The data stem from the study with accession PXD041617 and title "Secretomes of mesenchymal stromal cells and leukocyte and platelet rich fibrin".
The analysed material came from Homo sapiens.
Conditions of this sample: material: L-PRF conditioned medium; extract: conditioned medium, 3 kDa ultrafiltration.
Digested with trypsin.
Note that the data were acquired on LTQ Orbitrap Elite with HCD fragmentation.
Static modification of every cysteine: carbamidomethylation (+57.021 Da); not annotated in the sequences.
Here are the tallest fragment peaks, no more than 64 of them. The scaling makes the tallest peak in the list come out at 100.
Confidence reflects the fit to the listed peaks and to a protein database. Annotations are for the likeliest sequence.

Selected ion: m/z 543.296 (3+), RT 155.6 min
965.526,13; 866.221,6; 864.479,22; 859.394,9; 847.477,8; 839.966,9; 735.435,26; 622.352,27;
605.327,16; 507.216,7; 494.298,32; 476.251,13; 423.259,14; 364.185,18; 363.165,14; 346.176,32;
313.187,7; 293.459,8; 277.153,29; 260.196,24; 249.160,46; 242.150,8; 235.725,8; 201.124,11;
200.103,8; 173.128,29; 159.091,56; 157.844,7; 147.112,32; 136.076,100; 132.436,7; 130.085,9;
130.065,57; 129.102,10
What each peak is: 147.112 [y1 +K], 260.196 [y2 +I], 423.259 [y3 +Y], 494.298 [y4 +A], 622.352 [y5 +Q], 735.435 [y6 +L], 864.479 [y7 +E], 965.526 [y8 +T], 277.153 [b2 +YL], 364.185 [b3 +S], 129.102 [y1-H2O], 130.085 [y1-NH3], 605.327 [y5-NH3], 346.176 [b3-H2O], 249.160 [a2], 173.128 [internal-LS-CO], 200.103 [internal-QA], 201.124 [internal-LS], 242.150 [internal-LQ], 313.187 [internal-LQA], 363.165 [internal-QAY], 476.251 [internal-LQAY], 136.076 [imm. Y], 159.091 [imm. W]
Peptide: YLSIWTELQAYIK
Reliability: almost certain
Close rivals: none
Modifications: none
Bond coverage: 10 of 12
Source protein: Adenylyl cyclase-associated protein 1 (CAP1, Q01518)
Organism: Homo sapiens
Order not fixed by the main ion series: Y1-L2, I4-W5